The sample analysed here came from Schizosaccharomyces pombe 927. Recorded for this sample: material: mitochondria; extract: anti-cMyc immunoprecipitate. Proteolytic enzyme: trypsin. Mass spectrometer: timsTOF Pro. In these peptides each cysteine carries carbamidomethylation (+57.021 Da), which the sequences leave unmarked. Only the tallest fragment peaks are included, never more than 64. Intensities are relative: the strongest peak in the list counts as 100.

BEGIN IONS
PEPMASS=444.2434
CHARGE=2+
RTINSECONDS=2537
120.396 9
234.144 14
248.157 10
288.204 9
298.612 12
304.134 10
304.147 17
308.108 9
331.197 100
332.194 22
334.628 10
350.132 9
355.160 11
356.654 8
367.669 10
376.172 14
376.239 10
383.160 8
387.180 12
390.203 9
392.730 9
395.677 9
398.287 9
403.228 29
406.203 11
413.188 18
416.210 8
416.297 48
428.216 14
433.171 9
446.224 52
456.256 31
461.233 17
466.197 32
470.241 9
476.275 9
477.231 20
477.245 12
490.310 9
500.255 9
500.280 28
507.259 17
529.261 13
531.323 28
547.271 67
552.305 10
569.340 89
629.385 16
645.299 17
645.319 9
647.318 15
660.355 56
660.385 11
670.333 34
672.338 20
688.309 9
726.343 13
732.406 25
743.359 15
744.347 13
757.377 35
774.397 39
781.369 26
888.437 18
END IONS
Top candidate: LNITDPSK
How sure: 99%
Theoretical neutral mass: 886.4760 Da | Backbone bonds with an ion: 6 of 7 | Protein's organism: Schizosaccharomyces pombe | Order taken from the database: S7-K8
Labelled peaks: 234.144 = y2, 331.197 = y3, 428.216 = y4-H2O, 446.224 = y4, 529.261 = y5-H2O, 547.271 = y5, 660.355 = y6, 757.377 = y7-NH3, 774.397 = y7